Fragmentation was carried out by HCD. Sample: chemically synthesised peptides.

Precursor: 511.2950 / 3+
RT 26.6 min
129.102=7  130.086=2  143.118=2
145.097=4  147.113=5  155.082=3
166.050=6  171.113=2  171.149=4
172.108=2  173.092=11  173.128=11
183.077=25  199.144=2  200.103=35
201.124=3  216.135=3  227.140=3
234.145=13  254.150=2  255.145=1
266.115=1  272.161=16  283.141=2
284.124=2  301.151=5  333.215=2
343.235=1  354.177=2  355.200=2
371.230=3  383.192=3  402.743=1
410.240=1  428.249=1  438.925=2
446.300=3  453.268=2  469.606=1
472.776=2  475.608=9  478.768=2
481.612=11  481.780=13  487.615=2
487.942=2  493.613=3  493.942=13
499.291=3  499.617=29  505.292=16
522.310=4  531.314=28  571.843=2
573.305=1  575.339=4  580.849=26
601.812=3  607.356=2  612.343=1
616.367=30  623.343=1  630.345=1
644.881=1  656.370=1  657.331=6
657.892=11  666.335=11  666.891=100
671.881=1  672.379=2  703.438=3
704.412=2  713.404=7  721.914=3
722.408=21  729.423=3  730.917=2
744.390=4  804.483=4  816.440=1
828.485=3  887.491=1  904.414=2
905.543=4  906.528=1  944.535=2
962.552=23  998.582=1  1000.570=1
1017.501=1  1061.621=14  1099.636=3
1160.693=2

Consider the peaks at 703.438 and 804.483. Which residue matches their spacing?
Spacing 101.045 -> threonine (T), residue mass 101.048.

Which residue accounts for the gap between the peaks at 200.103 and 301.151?
The residue matching the gap of 101.048 is threonine (T), residue mass 101.048.

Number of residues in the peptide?
The peptide is 15 residues long.

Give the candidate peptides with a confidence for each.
{"AQTAVVGTTKELVSK": "confident, 99%"}

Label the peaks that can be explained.
| m/z | ion |
|---|---|
| 147.113 | y1 |
| 234.145 | y2 |
| 333.215 | y3 |
| 446.300 | y4 |
| 575.339 | y5 |
| 703.438 | y6 |
| 804.483 | y7 |
| 402.743 | y7++ |
| 453.268 | y8++ |
| 962.552 | y9 |
| 481.780 | y9++ |
| 1061.621 | y10 |
| 531.314 | y10++ |
| 1160.693 | y11 |
| 580.849 | y11++ |
| 616.367 | y12++ |
| 666.891 | y13++ |
| 730.917 | y14++ |
| 487.615 | y14+++ |
| 200.103 | b2 |
| 301.151 | b3 |
| 129.102 | y1-H2O |
| 130.086 | y1-NH3 |
| 216.135 | y2-H2O |
| 944.535 | y9-H2O |
| 472.776 | y9-H2O++ |
| 522.310 | y10-H2O++ |
| 571.843 | y11-H2O++ |
| 607.356 | y12-H2O++ |
| 657.892 | y13-H2O++ |
| 721.914 | y14-H2O++ |
| 722.408 | y14-NH3++ |
| 183.077 | b2-NH3 |
| 283.141 | b3-H2O |
| 284.124 | b3-NH3 |
| 354.177 | b4-H2O |
| 172.108 | a2 |
| 505.292 | parent-H2O+++ |
| 143.118 | int(AV-CO) |
| 145.097 | int(TA-CO) |
| 155.082 | int(TA-H2O) |
| 171.113 | int(AV) |
| 171.149 | int(VV-CO) |
| 173.092 | int(TA) |
| 199.144 | int(VV) |
| 254.150 | int(TAV-H2O) |
| 272.161 | int(TAV) |
| 371.230 | int(KEL) |